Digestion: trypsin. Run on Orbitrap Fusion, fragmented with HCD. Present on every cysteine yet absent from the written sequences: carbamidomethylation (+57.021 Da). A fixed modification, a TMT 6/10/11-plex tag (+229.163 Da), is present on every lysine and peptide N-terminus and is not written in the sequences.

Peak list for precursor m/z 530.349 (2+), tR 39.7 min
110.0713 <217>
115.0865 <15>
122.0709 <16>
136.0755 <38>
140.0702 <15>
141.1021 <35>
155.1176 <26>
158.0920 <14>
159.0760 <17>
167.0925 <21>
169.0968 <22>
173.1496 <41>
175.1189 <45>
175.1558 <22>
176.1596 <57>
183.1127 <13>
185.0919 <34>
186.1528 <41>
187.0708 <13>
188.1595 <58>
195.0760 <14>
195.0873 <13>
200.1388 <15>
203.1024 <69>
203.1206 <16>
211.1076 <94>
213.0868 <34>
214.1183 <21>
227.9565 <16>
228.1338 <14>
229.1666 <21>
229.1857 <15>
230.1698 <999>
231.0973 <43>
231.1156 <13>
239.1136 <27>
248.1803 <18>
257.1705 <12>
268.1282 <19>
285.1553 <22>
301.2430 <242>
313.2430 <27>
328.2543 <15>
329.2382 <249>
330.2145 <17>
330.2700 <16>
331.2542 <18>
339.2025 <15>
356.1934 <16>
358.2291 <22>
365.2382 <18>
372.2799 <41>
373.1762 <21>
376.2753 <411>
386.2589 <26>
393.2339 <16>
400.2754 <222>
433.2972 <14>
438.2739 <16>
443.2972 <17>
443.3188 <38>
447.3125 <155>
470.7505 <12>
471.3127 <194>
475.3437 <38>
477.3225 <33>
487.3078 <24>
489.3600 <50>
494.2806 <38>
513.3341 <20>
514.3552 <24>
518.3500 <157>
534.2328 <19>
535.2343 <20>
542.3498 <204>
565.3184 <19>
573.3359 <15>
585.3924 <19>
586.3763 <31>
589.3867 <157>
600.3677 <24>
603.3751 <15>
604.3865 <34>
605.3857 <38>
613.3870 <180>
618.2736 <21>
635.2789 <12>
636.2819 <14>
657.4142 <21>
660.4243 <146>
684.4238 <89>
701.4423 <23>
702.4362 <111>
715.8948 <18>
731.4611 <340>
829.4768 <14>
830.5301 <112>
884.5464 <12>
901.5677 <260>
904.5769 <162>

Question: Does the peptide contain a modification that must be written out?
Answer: No, there is none to report.

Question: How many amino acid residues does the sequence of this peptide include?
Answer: A total of 7 residues.

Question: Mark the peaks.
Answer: 214.1183 -> internal AAA, 230.1698 -> whole tag, 285.1553 -> internal AAAA, 301.2430 -> a1, 329.2382 -> b1, 372.2799 -> a2, 376.2753 -> y1, 400.2754 -> b2, 443.3188 -> a3, 447.3125 -> y2, 471.3127 -> b3, 514.3552 -> a4, 518.3500 -> y3, 542.3498 -> b4, 585.3924 -> a5, 589.3867 -> y4, 613.3870 -> b5, 660.4243 -> y5, 684.4238 -> b6, 731.4611 -> y6

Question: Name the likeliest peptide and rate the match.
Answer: VAAAAAK
ID confidence: very strong, 99%

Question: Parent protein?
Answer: Protein bric-a-brac 2 (bab2, Q9W0K4), residues 855 to 861; number of other genes with the same peptide: 3.

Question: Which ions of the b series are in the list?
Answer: b1, b2, b3, b4, b5 and b6.